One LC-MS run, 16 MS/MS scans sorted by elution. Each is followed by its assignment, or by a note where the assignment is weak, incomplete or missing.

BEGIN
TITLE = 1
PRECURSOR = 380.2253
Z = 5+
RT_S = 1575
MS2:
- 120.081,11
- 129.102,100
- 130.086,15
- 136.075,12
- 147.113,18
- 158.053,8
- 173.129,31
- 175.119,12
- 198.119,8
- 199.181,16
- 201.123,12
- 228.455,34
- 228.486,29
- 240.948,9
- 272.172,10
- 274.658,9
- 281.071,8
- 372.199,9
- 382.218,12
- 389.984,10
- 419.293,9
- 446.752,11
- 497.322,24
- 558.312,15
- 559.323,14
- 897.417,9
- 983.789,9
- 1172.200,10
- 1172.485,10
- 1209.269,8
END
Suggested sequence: unassigned
Observed mass: 1896.090 Da

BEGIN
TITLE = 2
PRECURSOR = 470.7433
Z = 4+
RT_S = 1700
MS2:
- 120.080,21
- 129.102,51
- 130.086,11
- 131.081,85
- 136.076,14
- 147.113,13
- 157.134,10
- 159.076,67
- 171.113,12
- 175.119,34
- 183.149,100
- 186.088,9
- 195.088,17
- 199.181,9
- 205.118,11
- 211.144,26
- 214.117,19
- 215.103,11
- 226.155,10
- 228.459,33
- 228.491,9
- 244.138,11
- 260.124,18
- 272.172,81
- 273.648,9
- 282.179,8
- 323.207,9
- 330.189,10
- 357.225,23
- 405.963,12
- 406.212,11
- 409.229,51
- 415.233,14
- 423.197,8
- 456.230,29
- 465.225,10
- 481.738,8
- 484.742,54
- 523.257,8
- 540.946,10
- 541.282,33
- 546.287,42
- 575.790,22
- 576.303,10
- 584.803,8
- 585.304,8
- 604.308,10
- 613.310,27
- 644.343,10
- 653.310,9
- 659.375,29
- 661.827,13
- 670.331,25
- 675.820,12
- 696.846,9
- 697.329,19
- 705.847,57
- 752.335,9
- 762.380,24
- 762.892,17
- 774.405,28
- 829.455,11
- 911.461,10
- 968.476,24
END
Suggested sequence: none found
Observed mass: 1878.944 Da

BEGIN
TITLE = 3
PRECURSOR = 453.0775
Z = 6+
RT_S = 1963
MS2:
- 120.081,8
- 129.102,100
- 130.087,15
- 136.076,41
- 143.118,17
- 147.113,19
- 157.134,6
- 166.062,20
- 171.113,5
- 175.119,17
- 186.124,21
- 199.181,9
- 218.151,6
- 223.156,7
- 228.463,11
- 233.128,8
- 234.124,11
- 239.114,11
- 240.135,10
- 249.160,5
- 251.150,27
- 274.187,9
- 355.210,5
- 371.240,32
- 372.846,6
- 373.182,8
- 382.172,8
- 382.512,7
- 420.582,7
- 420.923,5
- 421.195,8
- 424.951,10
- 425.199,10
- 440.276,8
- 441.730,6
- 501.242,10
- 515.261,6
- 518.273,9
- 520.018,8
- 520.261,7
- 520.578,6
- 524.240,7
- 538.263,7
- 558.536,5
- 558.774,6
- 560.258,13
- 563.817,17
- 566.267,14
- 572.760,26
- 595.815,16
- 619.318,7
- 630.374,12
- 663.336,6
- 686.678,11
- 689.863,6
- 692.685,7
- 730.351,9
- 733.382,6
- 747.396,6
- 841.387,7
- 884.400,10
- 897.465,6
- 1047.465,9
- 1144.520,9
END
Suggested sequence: not identified
Observed mass: 2712.421 Da

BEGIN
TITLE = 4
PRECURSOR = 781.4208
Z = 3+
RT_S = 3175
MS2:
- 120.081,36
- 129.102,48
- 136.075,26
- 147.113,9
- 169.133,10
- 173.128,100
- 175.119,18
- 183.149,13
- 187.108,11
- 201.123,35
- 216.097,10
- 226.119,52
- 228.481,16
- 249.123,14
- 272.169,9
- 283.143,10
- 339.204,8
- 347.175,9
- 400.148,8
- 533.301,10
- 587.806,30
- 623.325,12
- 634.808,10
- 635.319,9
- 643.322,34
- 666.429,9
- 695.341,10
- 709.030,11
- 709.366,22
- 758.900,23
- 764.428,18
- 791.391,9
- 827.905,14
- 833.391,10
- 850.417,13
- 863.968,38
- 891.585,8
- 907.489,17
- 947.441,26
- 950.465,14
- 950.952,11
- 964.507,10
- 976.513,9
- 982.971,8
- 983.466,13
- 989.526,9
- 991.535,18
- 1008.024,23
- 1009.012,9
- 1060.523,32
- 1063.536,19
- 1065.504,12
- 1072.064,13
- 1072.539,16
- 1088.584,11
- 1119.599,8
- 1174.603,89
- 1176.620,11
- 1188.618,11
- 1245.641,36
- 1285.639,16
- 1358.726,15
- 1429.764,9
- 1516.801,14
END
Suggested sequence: no reliable match
Observed mass: 2341.241 Da

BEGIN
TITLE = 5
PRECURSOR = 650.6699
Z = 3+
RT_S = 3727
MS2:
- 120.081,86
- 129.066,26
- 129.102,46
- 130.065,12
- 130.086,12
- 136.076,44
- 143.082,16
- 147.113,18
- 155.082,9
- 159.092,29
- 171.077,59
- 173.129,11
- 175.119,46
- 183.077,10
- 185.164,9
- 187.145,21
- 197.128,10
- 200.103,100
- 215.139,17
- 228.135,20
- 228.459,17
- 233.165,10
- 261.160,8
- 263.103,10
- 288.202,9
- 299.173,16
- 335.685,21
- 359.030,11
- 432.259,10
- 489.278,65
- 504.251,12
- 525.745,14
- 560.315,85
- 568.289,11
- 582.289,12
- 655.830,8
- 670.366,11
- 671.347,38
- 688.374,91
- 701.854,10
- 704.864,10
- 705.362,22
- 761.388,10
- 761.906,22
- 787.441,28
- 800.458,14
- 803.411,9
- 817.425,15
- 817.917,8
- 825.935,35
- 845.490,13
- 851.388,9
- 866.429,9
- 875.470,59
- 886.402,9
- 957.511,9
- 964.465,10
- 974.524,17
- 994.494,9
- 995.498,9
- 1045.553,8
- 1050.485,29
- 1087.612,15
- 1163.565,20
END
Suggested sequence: KDGKKPVFGNACAYAAGPR [toss-up]
Observed mass: 1948.988 Da
Marked peaks: 120.081: immonium F; 175.119: y1; 136.076: immonium Y; 1050.485: y11; 525.745: y11 2+; 761.388: y15 2+

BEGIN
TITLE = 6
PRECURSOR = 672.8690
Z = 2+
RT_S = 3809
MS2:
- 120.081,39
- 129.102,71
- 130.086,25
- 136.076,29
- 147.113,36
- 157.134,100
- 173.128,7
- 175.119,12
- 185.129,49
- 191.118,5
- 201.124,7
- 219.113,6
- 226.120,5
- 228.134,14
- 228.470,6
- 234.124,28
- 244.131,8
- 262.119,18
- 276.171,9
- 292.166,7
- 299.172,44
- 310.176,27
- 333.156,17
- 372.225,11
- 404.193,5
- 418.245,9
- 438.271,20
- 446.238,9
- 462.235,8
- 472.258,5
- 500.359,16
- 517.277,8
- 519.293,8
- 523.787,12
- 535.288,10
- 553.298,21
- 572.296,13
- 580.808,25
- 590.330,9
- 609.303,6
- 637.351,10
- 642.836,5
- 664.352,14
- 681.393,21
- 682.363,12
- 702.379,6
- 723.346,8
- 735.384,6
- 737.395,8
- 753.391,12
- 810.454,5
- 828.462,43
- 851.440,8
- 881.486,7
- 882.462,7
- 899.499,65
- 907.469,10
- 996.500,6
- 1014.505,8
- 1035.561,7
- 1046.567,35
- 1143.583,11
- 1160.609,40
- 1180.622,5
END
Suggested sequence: unidentified
Observed mass: 1343.723 Da

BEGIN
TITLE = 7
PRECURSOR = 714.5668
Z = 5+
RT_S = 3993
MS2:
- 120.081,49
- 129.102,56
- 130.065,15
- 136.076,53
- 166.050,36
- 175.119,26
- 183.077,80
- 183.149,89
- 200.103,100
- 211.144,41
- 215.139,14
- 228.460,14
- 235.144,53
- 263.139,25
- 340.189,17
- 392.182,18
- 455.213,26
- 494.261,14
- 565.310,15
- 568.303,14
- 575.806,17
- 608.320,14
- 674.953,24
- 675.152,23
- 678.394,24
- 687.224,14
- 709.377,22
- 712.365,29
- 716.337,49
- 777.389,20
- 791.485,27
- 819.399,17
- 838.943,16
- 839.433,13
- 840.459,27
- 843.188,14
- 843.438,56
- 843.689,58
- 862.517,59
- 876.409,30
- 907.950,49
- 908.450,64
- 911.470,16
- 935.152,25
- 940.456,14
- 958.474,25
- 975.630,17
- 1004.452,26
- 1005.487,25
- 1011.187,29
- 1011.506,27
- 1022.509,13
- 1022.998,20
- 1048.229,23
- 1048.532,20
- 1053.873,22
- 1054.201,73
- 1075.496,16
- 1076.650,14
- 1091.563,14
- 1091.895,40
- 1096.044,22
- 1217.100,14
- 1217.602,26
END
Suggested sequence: unassigned
Observed mass: 3567.798 Da

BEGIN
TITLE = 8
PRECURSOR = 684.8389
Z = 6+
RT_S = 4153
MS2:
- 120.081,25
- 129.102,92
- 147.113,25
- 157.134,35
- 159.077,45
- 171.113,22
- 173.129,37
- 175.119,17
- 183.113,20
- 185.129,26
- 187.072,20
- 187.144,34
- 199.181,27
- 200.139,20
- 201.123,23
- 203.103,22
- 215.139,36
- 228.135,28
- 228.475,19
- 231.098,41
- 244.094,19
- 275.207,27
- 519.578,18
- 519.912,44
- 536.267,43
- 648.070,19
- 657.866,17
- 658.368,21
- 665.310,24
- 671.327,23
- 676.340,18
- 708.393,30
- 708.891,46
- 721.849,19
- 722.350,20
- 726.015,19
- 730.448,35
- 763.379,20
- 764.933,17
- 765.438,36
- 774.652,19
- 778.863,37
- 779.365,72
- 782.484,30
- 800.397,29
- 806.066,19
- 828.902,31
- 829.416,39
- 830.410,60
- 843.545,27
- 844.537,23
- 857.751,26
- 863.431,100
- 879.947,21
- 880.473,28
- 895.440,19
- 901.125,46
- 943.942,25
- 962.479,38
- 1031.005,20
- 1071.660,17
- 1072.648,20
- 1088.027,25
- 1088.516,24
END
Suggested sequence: unassigned
Observed mass: 4102.990 Da

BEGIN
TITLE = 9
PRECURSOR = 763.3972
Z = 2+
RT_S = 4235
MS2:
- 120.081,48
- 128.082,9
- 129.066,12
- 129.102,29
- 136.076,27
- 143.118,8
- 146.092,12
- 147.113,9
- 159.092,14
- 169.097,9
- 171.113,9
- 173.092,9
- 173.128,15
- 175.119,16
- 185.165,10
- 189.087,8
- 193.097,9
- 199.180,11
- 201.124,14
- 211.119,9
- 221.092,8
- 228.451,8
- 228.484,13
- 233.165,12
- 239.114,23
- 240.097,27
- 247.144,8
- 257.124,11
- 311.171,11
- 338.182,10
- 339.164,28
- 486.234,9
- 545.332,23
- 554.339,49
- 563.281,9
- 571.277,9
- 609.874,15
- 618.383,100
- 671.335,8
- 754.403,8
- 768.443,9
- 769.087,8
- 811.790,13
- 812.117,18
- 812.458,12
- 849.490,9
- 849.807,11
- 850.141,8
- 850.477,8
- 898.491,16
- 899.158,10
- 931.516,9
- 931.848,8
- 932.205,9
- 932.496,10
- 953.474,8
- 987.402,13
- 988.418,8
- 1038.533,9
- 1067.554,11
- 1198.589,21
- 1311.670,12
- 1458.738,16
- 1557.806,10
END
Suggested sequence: QKNDVEGAKMHLR [toss-up]
Observed mass: 1524.780 Da
Marked peaks: 175.119: y1; 812.458: y7; 486.234: b4; 953.474: b9-NH3; 754.403: p-H2O 2+

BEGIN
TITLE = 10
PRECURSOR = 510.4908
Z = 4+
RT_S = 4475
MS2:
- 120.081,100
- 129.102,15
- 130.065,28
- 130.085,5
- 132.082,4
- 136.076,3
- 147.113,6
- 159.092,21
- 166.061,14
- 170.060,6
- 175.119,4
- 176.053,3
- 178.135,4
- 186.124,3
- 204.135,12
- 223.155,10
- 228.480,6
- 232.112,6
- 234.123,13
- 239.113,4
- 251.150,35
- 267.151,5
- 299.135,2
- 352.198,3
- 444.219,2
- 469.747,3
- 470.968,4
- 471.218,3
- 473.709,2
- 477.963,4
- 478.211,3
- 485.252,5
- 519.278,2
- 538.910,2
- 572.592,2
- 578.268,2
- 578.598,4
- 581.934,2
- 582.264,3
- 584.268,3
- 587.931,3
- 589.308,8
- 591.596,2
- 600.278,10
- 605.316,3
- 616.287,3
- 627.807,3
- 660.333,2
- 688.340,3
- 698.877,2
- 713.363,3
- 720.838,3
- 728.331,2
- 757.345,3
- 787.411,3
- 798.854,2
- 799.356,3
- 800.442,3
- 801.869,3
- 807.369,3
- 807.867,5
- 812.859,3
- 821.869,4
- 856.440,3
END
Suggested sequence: not identified
Observed mass: 2037.934 Da

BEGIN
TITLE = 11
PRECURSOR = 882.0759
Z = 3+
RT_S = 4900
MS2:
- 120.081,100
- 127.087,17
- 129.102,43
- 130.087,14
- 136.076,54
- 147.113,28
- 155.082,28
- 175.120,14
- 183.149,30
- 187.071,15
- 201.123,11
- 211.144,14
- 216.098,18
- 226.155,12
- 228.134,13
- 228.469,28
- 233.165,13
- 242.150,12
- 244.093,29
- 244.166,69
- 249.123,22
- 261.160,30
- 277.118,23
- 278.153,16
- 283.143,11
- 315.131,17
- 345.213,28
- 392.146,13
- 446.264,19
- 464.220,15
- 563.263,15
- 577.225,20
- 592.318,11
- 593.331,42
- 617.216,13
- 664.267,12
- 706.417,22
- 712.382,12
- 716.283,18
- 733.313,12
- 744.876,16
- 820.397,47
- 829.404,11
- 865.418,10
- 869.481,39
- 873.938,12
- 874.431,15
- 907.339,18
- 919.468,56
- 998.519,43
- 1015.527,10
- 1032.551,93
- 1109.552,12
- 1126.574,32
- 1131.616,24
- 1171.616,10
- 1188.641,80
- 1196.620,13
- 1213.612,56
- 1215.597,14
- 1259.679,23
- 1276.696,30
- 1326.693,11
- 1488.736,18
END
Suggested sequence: no reliable match
Observed mass: 2643.206 Da

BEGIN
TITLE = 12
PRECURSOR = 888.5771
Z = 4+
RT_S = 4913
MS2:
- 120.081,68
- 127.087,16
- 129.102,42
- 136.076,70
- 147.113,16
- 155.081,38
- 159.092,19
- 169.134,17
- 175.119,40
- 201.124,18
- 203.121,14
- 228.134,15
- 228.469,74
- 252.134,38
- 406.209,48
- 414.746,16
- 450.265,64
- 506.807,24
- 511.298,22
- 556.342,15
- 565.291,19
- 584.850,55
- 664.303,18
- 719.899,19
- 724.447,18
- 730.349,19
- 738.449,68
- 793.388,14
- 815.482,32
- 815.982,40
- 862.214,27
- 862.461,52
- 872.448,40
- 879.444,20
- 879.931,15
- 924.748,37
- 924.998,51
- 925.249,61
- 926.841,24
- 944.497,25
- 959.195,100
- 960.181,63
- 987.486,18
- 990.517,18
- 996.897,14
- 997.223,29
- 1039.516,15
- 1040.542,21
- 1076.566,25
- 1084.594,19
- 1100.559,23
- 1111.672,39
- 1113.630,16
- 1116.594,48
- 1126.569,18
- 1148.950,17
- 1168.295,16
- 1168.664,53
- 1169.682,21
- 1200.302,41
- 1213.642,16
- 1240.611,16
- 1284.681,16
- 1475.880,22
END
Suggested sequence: not identified
Observed mass: 3550.279 Da

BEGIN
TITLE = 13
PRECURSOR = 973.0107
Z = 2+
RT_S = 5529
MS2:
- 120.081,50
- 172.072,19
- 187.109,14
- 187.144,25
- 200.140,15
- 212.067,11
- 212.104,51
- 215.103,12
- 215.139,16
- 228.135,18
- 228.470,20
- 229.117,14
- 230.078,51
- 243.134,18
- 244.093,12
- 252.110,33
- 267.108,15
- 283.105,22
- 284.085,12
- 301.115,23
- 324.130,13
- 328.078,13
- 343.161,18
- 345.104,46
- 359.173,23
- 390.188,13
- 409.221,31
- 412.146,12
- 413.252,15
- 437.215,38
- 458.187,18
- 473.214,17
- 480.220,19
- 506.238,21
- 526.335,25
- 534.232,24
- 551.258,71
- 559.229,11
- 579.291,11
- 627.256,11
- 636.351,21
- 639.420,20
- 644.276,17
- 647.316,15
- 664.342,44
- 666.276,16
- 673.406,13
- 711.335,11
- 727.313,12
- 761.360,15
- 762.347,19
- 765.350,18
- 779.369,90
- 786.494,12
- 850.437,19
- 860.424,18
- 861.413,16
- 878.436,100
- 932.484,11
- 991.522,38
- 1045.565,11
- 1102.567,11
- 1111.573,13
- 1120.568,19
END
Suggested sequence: no peptide assigned
Observed mass: 1944.007 Da

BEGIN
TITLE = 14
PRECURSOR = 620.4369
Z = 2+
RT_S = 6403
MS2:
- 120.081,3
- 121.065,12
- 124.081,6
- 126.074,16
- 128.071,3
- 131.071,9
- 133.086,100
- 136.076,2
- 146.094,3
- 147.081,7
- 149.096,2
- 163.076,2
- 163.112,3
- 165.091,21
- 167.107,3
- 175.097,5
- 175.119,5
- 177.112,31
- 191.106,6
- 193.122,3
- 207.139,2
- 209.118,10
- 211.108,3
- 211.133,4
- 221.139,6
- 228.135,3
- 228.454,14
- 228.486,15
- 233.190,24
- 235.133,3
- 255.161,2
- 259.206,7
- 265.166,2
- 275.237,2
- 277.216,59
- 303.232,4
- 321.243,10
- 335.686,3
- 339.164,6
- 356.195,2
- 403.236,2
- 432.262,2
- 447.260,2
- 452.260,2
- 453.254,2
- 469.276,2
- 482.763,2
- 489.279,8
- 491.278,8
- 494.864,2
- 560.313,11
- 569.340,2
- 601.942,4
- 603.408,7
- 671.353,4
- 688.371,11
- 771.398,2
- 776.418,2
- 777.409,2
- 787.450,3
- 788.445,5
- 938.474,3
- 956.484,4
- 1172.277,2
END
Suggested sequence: unknown
Observed mass: 1238.859 Da

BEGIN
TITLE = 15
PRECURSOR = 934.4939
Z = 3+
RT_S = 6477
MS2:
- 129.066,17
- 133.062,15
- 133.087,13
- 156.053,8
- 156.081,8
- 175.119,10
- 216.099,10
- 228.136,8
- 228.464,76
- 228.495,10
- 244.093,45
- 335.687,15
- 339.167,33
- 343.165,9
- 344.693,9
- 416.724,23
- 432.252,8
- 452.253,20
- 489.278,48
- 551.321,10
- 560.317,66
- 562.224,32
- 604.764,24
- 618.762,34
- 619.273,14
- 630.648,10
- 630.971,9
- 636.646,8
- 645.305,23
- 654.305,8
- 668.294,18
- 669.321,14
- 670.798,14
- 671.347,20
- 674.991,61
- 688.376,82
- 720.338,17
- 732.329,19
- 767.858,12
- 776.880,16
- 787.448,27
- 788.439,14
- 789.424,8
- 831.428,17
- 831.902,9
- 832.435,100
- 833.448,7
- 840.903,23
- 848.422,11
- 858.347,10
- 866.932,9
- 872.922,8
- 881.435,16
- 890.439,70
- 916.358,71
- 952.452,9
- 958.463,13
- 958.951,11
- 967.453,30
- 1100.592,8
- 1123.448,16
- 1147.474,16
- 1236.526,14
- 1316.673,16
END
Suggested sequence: no reliable match
Observed mass: 2800.460 Da

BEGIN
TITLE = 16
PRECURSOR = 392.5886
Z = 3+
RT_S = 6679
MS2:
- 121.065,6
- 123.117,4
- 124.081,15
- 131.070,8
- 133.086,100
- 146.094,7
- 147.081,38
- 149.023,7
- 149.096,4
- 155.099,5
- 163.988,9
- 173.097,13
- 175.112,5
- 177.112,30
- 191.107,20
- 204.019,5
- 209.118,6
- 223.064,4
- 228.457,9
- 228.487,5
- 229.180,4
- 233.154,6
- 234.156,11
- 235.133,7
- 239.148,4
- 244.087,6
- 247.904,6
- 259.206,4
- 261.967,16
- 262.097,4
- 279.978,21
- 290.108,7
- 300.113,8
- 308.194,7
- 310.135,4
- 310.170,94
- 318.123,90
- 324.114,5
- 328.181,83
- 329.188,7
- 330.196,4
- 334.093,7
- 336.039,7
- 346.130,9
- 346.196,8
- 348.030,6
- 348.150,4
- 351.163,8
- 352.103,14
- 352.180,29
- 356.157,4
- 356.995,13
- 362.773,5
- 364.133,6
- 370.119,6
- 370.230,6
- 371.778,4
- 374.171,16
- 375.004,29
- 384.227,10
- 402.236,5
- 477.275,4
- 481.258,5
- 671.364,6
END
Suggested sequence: unassigned
Observed mass: 1174.744 Da

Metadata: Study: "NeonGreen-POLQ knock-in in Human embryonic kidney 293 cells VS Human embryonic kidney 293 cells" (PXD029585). The specimen is from Homo sapiens. For digestion, trypsin was used. Mass spectrometer: Orbitrap Exploris 480. Fragmentation method: HCD.